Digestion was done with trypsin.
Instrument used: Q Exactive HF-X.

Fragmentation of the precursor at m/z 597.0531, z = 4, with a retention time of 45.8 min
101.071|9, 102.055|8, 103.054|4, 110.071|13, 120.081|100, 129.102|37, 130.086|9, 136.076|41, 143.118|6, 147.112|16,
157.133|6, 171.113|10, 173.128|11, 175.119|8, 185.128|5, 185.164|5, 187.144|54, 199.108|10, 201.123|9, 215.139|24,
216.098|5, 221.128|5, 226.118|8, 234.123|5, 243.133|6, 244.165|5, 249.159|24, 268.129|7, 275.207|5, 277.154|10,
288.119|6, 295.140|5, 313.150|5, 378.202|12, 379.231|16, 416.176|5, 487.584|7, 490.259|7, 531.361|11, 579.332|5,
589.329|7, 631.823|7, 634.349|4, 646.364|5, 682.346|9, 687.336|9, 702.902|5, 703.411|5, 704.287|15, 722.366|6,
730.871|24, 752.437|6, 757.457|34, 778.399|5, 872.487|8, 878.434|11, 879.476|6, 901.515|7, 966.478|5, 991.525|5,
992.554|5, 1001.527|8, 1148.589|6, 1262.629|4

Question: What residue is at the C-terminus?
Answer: It is lysine (K).

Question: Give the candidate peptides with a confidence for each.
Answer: {"TLYLADTFPTNFEDPEGAKKK": 0.99}

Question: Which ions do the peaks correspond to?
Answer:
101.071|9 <n/a>, 102.055|8 <imm E>, 103.054|4 <n/a>, 110.071|13 <n/a>, 120.081|100 <imm F>, 129.102|37 <y1-H2O>, 130.086|9 <y1-NH3>, 136.076|41 <imm Y>, 143.118|6 <n/a>, 147.112|16 <y1>,
157.133|6 <internal-LA-CO>, 171.113|10 <internal-PT-CO>, 173.128|11 <n/a>, 175.119|8 <n/a>, 185.128|5 <internal-LA>, 185.164|5 <n/a>, 187.144|54 <a2>, 199.108|10 <internal-PT>, 201.123|9 <n/a>, 215.139|24 <b2>,
216.098|5 <internal-TN>, 221.128|5 <n/a>, 226.118|8 <n/a>, 234.123|5 <n/a>, 243.133|6 <n/a>, 244.165|5 <n/a>, 249.159|24 <internal-LY-CO>, 268.129|7 <n/a>, 275.207|5 <y2>, 277.154|10 <internal-LY>,
288.119|6 <internal-ADT>, 295.140|5 <internal-PTN-H2O>, 313.150|5 <internal-PTN>, 378.202|12 <b3>, 379.231|16 <y7(2+)>, 416.176|5 <n/a>, 487.584|7 <y13(3+)>, 490.259|7 <n/a>, 531.361|11 <y5>, 579.332|5 <n/a>,
589.329|7 <n/a>, 631.823|7 <y11(2+)>, 634.349|4 <n/a>, 646.364|5 <n/a>, 682.346|9 <y12(2+)>, 687.336|9 <n/a>, 702.902|5 <n/a>, 703.411|5 <n/a>, 704.287|15 <internal-PTNFED>, 722.366|6 <y13-NH3(2+)>,
730.871|24 <y13(2+)>, 752.437|6 <n/a>, 757.457|34 <y7>, 778.399|5 <b7>, 872.487|8 <y8>, 878.434|11 <n/a>, 879.476|6 <n/a>, 901.515|7 <n/a>, 966.478|5 <n/a>, 991.525|5 <n/a>,
992.554|5 <n/a>, 1001.527|8 <y9>, 1148.589|6 <y10>, 1262.629|4 <y11>

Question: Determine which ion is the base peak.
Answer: The ion observed at m/z 120.081 is imm F. It represents the immonium ion of phenylalanine.

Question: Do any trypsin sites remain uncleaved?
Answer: Yes, 2: after K19 and K20.